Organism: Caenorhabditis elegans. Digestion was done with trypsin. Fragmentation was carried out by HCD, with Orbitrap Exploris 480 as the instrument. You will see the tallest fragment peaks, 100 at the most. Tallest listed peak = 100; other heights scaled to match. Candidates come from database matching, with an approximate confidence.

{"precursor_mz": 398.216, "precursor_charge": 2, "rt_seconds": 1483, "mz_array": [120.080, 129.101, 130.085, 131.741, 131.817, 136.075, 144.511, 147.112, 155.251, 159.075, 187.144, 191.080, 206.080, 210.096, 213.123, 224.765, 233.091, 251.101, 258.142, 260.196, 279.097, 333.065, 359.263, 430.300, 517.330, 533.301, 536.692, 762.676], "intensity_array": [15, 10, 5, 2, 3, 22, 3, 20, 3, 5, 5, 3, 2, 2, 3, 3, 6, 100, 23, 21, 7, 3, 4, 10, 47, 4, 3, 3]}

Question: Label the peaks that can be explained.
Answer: y1-H2O+ (129.101) | y1-NH3+ (130.085) | imm(Y) (136.075) | y1+ (147.112) | internal SA (159.075) | a2+ (251.101) | internal SAV (258.142) | y2+ (260.196) | b2+ (279.097) | y3+ (359.263) | y4+ (430.300) | y5+ (517.330)

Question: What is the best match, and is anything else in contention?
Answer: DYSAVIK - high, 98%

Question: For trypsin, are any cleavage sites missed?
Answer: None present.

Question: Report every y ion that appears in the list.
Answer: y1, y2, y3, y4 and y5.

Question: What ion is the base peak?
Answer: m/z 251.101 is a2+: the first 2 residues (DY), charge 1+, minus CO.

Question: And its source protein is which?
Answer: Fatty acid synthase (fasn-1, P91871), residues 1186 to 1192.